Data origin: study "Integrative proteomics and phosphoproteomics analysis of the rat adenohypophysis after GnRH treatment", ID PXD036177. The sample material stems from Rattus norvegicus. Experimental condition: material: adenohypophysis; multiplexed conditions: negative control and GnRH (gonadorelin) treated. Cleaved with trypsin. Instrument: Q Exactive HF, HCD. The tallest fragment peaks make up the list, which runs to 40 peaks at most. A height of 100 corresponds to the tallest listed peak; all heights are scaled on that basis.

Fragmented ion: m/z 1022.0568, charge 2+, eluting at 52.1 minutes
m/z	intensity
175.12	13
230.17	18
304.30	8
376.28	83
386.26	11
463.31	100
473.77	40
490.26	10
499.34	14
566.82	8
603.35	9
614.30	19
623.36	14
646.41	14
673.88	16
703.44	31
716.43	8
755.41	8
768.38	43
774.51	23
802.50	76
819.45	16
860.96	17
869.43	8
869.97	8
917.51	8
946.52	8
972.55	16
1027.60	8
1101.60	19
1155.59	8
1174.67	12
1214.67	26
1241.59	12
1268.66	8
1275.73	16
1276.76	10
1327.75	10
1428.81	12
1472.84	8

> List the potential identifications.
(+229.16)-GVLFGVPGAFTPGC(+47.98)SK(+229.16) - high, 90%

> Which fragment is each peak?
intact tag at 230.17, y1 at 376.28, b2 at 386.26, y2 at 463.31, b3 at 499.34, y3 at 614.30, b4 at 646.41, b5 at 703.44, y5 at 768.38, a6 at 774.51, b6 at 802.50, y6 at 869.43, y15-H2O 2+ at 869.97, b10 at 1174.67, y10 at 1241.59, b11 at 1275.73

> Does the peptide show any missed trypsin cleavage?
There are none.

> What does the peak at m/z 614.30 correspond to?
The ion y3 accounts for m/z 614.30: the last 3 residues (CSK), charge 1+.

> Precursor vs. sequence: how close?
Theory gives m/z 1022.0529; the error is then +3.8 ppm.

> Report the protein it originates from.
Peroxiredoxin-5, mitochondrial (Prdx5, Q9R063), residues 86 to 101.